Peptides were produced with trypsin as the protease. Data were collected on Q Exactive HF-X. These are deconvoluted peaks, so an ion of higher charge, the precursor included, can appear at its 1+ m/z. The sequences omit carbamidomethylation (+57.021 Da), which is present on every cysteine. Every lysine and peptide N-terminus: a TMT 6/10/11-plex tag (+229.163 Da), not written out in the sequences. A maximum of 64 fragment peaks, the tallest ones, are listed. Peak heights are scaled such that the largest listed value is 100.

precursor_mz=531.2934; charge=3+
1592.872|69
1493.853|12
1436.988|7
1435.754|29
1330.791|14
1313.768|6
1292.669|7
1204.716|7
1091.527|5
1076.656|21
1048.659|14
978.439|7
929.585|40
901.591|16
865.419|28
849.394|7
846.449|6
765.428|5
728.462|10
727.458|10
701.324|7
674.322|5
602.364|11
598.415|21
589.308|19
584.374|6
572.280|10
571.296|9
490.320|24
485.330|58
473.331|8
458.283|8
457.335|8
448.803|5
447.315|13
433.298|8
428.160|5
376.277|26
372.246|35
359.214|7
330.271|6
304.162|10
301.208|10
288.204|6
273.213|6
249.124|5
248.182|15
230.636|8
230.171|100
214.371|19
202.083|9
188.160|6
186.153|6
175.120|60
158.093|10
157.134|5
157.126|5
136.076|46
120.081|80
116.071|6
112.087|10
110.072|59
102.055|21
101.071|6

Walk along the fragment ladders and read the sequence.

Given a precursor m/z of 531.2934 and a charge of 3+, the neutral mass equals 1590.858 Da.

y ions, from the C-terminus, starting at water plus a proton (19.018):
y1 175.120: +156.102 = R
y2 304.162: +129.042 = E
y4 589.308: +285.146 = a gap that could be E + R, or V + W
y6 865.419: +276.111 = a gap that could be E + F
Beyond the last y ion, up to the whole peptide (MH+): 726.45 = a stretch that the mass alone does not identify

b ions read from the N-terminal end; the starting point is a proton (1.007):
b1 301.208: +300.201 = A with the terminal +229.16
b2 372.246: +71.038 = A
b3 485.330: +113.084 = L/I
b4 598.415: +113.085 = L/I
b5 727.458: +129.043 = E

Together the steps give AALLE{276.111}{285.146}ER, with each open stretch written as its mass. Read L as L or I.

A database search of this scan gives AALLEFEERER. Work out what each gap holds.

FE weighs 276.111, for the gap of 276.111.
ER weighs 285.144, for the gap of 285.146.
The peptide's calculated mass is 1590.857 Da.

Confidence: 99%
Peak assignments: 102.055: immonium E; 112.087: immonium R-17; 120.081: immonium F; 158.093: y1-17; 175.120: y1; 230.171: whole tag; 230.636: y3^2+; 273.213: a1; 301.208: b1; 304.162: y2; 372.246: b2; 457.335: a3; 485.330: b3; 571.296: y4-18; 572.280: y4-17; 589.308: y4; 598.415: b4; 701.324: y5-17; 727.458: b5; 865.419: y6